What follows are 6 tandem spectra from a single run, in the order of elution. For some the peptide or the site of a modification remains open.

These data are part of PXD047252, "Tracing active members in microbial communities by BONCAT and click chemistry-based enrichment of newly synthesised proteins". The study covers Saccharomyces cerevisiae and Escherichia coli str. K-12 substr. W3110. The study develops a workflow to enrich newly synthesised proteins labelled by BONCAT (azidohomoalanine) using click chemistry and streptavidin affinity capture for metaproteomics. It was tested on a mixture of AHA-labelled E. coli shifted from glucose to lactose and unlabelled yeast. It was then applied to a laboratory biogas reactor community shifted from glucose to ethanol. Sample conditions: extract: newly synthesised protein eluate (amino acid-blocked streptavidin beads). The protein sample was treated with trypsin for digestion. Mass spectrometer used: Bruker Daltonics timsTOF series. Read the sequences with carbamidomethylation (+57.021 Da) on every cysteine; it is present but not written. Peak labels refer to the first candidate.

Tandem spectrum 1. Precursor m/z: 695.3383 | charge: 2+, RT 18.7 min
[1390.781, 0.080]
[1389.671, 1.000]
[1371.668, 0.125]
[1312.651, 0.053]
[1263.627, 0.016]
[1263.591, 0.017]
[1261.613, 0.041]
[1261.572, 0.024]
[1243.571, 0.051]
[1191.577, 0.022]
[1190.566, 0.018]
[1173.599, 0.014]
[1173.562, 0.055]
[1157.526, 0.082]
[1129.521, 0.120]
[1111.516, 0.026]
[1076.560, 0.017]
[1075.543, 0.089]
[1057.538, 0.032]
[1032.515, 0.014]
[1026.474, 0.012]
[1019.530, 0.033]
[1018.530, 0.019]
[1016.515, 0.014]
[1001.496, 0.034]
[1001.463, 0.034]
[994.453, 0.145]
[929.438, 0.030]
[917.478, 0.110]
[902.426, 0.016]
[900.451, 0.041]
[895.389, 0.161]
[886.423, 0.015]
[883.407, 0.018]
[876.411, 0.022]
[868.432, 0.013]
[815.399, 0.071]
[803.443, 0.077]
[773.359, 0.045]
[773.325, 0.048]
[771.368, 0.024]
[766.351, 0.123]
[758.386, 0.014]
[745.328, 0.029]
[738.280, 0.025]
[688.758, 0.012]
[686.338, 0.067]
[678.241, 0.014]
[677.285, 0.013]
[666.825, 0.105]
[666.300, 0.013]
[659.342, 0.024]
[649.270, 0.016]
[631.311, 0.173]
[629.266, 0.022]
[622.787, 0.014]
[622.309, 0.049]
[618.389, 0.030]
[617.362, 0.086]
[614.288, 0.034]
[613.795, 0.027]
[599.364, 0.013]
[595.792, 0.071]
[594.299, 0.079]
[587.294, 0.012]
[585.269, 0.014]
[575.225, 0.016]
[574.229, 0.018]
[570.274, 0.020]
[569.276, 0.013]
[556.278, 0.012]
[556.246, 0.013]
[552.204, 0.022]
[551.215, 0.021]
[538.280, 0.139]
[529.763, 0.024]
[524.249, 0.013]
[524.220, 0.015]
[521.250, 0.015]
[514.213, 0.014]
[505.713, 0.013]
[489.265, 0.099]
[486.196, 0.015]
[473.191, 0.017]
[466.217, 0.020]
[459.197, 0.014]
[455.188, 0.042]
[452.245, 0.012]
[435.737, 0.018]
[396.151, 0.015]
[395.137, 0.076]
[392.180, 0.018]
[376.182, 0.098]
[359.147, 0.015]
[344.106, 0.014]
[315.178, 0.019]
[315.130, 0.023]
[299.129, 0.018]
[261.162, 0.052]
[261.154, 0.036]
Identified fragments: 261.154 y2 +NK, 376.182 y3 +D, 489.265 y4 +I, 617.362 y5 +K, 803.443 y6 +W, 917.478 y7 +N, 1018.530 y8 +T, 1075.543 y9 +G, 538.280 y9^2, 1190.566 y10 +D, 595.792 y10^2, 1261.613 y11 +A, 631.311 y11^2, 666.825 y12^2 +A, 315.130 b4, 473.191 b6 +GT, 773.325 b8 +NW, 1129.521 b11 +KID, 1243.571 b12 +N, 900.451 y7-NH3, 1001.496 y8-NH3, 1057.538 y9-H2O, 529.763 y9-NH3^2, 1173.562 y10-NH3, 622.309 y11-H2O^2, 622.787 y11-NH3^2, 455.188 b6-H2O, 883.407 b9-H2O, 1111.516 b11-H2O, 745.328 a8, 686.338 precursor-H2O^2, 1389.671 precursor, 459.197 int. GTNW, 1191.577 y10 13C
Best candidate: GAADGTNWKIDNK, very high, 99%
Modifications: none
Molecular formula: C59H92N18O21
Theoretical neutral mass: 1388.6684 Da
Cleavages seen: 12 of 12
From protein: D-galactose/methyl-galactoside binding periplasmic protein MglB (mglB, P0AEE5)
Order taken from the database: none

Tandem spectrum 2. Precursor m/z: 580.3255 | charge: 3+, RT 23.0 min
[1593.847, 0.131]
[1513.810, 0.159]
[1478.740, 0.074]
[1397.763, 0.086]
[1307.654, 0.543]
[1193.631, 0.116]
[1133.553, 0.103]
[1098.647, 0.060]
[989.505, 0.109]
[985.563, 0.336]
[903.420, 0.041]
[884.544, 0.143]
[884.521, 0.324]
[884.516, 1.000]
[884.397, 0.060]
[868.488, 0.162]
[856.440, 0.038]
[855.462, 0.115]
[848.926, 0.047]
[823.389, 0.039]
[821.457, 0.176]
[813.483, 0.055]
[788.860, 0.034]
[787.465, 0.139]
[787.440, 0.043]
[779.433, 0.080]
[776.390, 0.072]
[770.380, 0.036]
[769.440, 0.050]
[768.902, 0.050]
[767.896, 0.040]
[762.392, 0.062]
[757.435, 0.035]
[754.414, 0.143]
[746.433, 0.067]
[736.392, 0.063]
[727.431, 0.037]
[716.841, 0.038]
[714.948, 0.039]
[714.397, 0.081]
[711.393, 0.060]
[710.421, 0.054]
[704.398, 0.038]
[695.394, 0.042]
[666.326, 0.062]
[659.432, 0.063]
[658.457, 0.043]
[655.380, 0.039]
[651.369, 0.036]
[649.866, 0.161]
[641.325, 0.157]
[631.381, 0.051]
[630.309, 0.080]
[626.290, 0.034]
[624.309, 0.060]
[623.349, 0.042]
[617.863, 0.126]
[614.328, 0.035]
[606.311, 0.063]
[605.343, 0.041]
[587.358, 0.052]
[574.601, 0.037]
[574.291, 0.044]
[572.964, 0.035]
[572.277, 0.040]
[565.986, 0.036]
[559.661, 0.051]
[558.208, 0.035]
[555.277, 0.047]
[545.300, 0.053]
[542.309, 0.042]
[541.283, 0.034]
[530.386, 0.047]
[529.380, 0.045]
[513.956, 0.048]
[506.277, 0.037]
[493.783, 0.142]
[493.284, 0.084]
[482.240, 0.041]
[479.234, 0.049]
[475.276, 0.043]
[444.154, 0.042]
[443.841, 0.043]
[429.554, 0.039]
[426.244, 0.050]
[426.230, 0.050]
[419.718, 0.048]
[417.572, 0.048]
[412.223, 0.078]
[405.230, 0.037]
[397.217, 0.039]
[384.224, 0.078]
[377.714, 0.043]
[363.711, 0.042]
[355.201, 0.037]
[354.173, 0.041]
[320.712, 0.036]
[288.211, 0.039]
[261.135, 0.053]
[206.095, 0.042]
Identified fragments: 985.563 y7, 493.284 y7^2, 757.435 y12^2, 754.414 b7, 377.714 b7^2, 714.397 b12^2, 541.283 y4-NH3, 736.392 b7-H2O
Best candidate: QPLTAKDWKLVFHR, low, 55%; alternatively anything else, low, 45%

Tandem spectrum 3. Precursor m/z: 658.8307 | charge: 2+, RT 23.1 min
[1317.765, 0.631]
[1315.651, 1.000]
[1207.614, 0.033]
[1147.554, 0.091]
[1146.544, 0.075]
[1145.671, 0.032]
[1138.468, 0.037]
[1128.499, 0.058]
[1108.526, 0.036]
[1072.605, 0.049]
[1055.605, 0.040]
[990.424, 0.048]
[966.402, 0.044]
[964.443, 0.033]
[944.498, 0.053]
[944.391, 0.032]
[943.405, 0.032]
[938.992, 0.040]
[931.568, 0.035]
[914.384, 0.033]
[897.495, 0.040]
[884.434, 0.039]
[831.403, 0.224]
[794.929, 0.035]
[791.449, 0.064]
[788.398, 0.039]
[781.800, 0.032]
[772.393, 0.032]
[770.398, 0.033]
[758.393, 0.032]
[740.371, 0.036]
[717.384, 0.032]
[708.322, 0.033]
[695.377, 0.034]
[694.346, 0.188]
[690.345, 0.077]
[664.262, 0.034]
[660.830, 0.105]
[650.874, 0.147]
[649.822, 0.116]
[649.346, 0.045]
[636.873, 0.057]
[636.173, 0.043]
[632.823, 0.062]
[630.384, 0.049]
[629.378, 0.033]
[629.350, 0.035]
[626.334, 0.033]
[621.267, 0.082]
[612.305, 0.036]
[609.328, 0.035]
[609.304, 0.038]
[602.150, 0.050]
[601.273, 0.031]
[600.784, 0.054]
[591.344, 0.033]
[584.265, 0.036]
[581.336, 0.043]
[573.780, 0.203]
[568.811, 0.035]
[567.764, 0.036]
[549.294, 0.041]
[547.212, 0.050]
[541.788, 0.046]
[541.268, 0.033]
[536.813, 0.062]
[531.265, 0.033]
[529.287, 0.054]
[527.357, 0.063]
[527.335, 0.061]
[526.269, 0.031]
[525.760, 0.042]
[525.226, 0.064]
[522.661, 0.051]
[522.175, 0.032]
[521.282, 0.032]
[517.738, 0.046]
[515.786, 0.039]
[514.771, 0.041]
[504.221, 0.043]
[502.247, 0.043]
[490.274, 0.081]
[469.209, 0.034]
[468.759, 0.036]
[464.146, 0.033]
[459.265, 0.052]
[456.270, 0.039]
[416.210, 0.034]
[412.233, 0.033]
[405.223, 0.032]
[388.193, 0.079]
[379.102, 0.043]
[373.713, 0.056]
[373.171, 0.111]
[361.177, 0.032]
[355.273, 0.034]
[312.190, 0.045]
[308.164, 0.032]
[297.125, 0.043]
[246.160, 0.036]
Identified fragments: 694.346 y6, 831.403 y7 +H, 416.210 y7^2, 944.498 y8 +I, 1146.544 y10 +SD, 573.780 y10^2, 373.171 b4, 770.398 b7 +IHF, 649.822 precursor-H2O^2, 1147.554 y10 13C
Best candidate: AVSDIHFRESGV, high, 90%
Modifications: none
Molecular formula: C57H89N17O19
Theoretical neutral mass: 1315.6521 Da
Cleavages seen: 5 of 11
From protein: Galactose-1-phosphate uridylyltransferase (galT, P09148)
Order taken from the database: A1-V2, S3-D4, R8-V12

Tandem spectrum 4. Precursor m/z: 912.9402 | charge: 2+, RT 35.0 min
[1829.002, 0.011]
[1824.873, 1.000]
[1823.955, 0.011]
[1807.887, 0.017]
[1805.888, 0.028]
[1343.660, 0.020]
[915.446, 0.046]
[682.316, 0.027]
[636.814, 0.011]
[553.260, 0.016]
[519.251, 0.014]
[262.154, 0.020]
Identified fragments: 262.154 y2 +SR, 519.251 y5 +AAD, 682.316 y6 +Y, 636.814 y11^2, 1343.660 y12 +A, 553.260 b5, 1824.873 precursor
Best candidate: [Gln->pyro-Glu]-QQEIAFSDKLYAADSR, high, 90%
Modifications: cyclisation to pyroglutamate on the N-terminus
Molecular formula: C80H121N21O28
Theoretical neutral mass: 1823.8690 Da
Cleavages seen: 5 of 15
From protein: Lysine/arginine/ornithine-binding periplasmic protein (argT, P09551)
Order taken from the database: Q1-I4, F6-L10, A12-D14, S15-R16

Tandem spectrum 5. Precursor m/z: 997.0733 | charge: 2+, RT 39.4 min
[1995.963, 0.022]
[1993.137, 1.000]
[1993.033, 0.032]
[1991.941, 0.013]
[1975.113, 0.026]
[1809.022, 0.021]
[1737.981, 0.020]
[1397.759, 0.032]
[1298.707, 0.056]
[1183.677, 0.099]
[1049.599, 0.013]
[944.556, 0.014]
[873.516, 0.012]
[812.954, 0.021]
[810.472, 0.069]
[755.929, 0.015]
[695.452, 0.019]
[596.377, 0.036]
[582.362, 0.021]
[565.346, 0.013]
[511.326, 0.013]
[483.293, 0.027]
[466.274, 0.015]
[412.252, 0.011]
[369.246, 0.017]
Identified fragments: 873.516 y8, 944.556 y9 +A, 1183.677 y12 +PAA, 1298.707 y13 +D, 755.929 y15^2 +LV, 812.954 y16^2 +N, 1737.981 y17 +I, 1809.022 y18 +A, 369.246 b4, 483.293 b5 +N, 596.377 b6 +L, 695.452 b7 +V, 810.472 b8 +D, 1049.599 b11 +PAA, 1993.137 precursor
Best candidate: ALAINLVDPAAAGTVIEKAR, high, 90%
Modifications: none
Molecular formula: C88H153N25O27
Theoretical neutral mass: 1992.1368 Da
Cleavages seen: 9 of 19
From protein: D-galactose/methyl-galactoside binding periplasmic protein MglB (mglB, P0AEE5)
Order taken from the database: A1-L2, P9-A11, G13-R20

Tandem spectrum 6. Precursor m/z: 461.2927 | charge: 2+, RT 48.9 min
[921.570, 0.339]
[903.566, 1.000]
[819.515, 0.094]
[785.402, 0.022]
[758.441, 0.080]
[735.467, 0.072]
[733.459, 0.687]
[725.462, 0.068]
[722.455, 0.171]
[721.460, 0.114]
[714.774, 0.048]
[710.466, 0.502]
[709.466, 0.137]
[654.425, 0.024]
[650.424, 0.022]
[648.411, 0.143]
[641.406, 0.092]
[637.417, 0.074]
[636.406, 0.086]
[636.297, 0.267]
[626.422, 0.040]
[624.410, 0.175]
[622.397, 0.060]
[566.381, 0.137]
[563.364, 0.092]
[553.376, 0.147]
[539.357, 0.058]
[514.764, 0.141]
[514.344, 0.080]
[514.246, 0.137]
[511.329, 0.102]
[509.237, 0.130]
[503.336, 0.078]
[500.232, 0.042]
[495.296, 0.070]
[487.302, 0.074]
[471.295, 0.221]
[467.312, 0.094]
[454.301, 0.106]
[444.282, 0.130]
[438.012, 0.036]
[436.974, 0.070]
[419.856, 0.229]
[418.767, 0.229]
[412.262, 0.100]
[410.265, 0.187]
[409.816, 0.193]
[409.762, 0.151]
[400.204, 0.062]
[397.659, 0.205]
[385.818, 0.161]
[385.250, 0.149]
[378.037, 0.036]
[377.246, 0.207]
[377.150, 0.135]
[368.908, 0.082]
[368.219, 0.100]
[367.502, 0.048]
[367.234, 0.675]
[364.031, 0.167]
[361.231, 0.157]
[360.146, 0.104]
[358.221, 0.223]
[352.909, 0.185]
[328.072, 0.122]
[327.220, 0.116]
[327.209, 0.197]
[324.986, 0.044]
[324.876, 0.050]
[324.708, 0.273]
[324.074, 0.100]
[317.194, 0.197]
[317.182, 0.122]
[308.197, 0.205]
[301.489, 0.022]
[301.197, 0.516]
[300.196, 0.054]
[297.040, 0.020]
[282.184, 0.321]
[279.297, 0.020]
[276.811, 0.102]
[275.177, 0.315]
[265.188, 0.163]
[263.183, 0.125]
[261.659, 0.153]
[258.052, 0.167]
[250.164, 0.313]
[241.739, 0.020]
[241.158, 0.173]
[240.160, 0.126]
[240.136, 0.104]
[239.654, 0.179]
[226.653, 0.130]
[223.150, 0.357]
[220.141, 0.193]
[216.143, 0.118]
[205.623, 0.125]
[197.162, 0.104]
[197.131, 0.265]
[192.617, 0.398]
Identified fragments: 622.397 y5, 721.460 y6 +V, 361.231 y6^2, 300.196 b3 +SLV, 282.184 b3-H2O, 758.441 b7-NH3
Best candidate: SLVKYALK, moderate, 65%; alternatively anything else, very low, 35%